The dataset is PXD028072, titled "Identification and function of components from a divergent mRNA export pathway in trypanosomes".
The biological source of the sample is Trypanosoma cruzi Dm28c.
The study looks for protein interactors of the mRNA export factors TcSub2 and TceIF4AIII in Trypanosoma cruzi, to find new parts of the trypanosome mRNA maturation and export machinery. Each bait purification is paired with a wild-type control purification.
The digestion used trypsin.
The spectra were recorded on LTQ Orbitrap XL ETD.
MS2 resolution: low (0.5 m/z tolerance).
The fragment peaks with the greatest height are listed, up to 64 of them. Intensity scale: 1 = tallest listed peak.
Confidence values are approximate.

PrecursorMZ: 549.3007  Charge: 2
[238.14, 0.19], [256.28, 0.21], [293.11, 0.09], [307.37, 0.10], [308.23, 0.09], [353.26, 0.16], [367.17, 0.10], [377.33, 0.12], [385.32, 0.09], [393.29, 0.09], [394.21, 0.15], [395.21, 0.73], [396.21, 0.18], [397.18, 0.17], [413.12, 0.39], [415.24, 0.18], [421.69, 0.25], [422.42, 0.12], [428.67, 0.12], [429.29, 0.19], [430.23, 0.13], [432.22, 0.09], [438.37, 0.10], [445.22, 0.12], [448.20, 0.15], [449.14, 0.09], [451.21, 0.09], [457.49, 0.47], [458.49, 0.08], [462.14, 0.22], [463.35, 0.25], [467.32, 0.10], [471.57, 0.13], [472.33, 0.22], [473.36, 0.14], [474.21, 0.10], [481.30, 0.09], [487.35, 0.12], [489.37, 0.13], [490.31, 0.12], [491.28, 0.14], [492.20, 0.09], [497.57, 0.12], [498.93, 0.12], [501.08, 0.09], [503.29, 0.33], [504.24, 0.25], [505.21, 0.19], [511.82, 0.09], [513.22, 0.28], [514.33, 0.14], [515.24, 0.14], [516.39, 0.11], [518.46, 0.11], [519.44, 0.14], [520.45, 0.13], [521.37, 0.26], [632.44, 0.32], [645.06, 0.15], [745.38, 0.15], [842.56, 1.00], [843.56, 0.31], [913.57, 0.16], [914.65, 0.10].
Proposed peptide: PSAPLTGEVAR
Estimated probability: 99%
Modifications: none | Calculated monoisotopic mass: 1096.5877 Da | Error: -0.8 ppm | Bond coverage: 4 of 10 | Neutral mass: 1096.587 Da
Assigned peaks:
ion	m/z
y8	842.56
y9++	457.49
y6	632.44
y8 isotope	843.56
b3	256.28
b3-H2O	238.14
b4	353.26
y9	913.57
y9 isotope	914.65